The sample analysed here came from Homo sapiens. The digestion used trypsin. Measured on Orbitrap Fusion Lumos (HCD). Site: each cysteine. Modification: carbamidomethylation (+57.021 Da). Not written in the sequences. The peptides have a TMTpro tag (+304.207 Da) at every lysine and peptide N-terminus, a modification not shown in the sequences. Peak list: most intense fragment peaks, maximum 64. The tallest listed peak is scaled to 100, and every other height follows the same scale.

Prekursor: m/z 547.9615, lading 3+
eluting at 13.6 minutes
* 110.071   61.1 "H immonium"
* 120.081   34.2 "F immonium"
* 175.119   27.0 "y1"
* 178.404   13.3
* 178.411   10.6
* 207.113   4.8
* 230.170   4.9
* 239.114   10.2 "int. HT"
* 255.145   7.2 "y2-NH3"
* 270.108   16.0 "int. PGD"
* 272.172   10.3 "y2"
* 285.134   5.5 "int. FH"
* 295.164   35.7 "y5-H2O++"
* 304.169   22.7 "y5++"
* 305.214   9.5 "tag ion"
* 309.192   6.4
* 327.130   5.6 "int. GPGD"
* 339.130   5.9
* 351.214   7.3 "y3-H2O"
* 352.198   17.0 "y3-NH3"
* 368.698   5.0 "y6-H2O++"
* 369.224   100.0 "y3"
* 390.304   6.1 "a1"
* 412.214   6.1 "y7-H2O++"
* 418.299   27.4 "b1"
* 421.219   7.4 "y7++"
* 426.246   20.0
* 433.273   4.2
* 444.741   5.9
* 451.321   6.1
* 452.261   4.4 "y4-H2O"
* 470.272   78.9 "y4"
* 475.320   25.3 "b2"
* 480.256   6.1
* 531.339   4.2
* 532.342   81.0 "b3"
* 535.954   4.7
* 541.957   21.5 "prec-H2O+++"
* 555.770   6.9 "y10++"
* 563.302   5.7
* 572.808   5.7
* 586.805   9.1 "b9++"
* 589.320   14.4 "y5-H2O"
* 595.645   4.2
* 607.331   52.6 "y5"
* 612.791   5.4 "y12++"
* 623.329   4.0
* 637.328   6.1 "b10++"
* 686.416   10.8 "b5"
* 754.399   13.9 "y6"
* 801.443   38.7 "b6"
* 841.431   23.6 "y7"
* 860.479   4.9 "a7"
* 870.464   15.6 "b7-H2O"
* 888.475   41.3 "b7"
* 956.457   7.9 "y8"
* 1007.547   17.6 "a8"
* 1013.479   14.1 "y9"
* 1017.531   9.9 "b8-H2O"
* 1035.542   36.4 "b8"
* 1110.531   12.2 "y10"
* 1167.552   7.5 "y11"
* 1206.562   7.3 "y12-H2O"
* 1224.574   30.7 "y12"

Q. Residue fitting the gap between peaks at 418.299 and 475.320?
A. The gap is 57.021, which matches glycine (G), residue mass 57.021.

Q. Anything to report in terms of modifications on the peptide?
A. No modification to report.

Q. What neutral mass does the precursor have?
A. Using (m/z − 1.00728) × 3, the mass is 1640.863 Da.

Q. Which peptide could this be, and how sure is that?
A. LGGPGDSFHTPPR (99%)

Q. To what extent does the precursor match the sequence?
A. Calculation gives m/z 547.9605, hence an error of +1.9 ppm.

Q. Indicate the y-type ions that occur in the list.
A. y1, y2, y3, y4, y5, y6, y7, y8, y9, y10, y11 and y12.